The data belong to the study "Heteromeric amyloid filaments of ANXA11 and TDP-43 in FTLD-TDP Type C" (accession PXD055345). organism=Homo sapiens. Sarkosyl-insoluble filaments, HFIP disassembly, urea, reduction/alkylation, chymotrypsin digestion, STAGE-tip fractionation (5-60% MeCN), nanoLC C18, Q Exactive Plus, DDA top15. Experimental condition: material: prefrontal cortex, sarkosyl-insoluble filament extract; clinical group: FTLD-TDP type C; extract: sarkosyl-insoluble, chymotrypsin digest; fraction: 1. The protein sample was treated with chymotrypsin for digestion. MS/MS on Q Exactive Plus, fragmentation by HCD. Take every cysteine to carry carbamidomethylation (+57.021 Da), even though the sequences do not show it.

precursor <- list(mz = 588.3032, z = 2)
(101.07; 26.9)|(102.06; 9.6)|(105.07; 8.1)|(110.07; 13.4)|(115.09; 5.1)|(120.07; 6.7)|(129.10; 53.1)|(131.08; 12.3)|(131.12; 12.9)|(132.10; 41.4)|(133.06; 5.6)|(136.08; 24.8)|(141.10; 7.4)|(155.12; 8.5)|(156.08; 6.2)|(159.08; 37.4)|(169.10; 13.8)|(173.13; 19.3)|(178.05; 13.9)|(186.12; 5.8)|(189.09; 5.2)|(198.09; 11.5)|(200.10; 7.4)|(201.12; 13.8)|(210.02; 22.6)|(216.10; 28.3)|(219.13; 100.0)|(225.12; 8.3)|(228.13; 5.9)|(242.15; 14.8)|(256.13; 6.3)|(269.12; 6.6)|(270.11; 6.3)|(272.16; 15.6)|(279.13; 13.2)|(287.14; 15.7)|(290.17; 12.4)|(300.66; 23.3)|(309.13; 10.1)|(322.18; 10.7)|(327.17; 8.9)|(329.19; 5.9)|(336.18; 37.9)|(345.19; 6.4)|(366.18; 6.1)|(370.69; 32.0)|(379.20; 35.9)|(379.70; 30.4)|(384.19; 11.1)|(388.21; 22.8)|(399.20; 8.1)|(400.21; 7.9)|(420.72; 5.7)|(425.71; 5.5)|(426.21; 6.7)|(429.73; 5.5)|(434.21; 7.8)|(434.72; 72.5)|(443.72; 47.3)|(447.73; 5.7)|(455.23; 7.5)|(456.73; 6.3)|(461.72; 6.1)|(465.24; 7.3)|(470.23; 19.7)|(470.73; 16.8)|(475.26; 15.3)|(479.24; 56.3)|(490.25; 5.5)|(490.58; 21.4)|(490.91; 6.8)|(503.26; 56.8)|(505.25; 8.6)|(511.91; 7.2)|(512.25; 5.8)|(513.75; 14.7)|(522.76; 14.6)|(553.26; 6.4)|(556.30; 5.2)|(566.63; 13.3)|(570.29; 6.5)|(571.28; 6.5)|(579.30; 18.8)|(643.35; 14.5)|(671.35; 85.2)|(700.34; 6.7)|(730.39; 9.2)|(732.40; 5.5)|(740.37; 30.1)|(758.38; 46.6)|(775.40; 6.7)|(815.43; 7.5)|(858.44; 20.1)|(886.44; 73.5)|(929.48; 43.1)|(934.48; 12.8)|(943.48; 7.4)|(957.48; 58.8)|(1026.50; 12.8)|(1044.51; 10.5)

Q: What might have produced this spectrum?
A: {"STRSAPASQASL": 0.99}

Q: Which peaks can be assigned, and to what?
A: 101.07 [immonium Q] | 131.08 [internal SA-CO] | 132.10 [y1] | 141.10 [internal AP-CO] | 159.08 [internal SA] | 169.10 [internal AP] | 189.09 [b2] | 198.09 [internal SQ-H2O] | 200.10 [internal QA] | 201.12 [y2-H2O] | 216.10 [internal SQ] | 219.13 [y2] | 256.13 [internal SAP] | 269.12 [internal ASQ-H2O] | 272.16 [y3-H2O] | 287.14 [internal ASQ] | 290.17 [y3] | 300.66 [b6²⁺] | 327.17 [b7-H2O²⁺] | 336.18 [b7²⁺] | 345.19 [b3] | 370.69 [b8-H2O²⁺] | 379.70 [b8²⁺] | 384.19 [internal PASQ] | 434.72 [b9-H2O²⁺] | 443.72 [b9²⁺] | 455.23 [internal PASQA] | 470.23 [b10-H2O²⁺] | 470.73 [b10-NH3²⁺] | 475.26 [a5] | 479.24 [b10²⁺] | 503.26 [b5] | 513.75 [b11-H2O²⁺] | 522.76 [b11²⁺] | 579.30 [precursor-H2O²⁺] | 643.35 [a7] | 671.35 [b7] | 730.39 [a8] | 740.37 [b8-H2O] | 758.38 [b8] | 858.44 [a9] | 886.44 [b9] | 929.48 [a10] | 957.48 [b10] | 1026.50 [b11-H2O] | 1044.51 [b11]